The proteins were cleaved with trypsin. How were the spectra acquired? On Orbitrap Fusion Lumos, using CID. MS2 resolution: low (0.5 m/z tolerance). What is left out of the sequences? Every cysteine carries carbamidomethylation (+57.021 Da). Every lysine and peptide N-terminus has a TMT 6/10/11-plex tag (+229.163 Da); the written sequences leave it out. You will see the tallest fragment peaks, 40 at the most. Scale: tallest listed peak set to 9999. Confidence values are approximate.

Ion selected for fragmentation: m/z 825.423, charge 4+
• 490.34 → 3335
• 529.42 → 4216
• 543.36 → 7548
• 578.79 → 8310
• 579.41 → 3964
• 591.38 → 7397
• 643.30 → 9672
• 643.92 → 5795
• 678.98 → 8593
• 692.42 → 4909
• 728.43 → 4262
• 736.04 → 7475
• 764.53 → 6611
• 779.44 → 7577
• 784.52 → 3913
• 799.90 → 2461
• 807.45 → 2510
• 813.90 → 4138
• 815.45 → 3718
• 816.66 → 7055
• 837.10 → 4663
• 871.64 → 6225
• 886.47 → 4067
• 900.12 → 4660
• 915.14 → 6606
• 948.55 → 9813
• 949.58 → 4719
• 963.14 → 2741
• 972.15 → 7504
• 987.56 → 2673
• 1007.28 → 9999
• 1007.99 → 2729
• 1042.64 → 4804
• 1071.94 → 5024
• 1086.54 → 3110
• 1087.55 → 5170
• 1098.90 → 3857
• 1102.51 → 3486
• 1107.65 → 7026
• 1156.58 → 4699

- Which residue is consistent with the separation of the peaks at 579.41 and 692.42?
  Observed 113.01, residue mass 113.08, matched to leucine or isoleucine (L/I).

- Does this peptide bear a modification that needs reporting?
  No, nothing to report.

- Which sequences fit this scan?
    YSVLQQHAEANGVDGVDALDTASHTNK	high, 99%

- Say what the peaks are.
  490.34 -> y2 | 591.38 -> y3 | 728.43 -> y4 | 815.45 -> y5 | 886.47 -> y6 | 987.56 -> y7 | 1102.51 -> y8 | 779.44 -> y13^2 | 837.10 -> y14^2 | 915.14 -> y16^2 | 972.15 -> y17^2 | 1007.99 -> y18^2 | 1071.94 -> y19^2 | 1107.65 -> y20^2 | 579.41 -> b3 | 692.42 -> b4 | 948.55 -> b6 | 543.36 -> b7^2 | 578.79 -> b8^2 | 643.30 -> b9^2 | 678.98 -> b10^2 | 736.04 -> b11^2 | 764.53 -> b12^2 | 813.90 -> b13^2 | 871.64 -> b14^2 | 900.12 -> b15^2 | 1042.64 -> b18^2 | 963.14 -> y17-18^2 | 1156.58 -> b20^2 or b8

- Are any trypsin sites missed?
  The peptide contains none.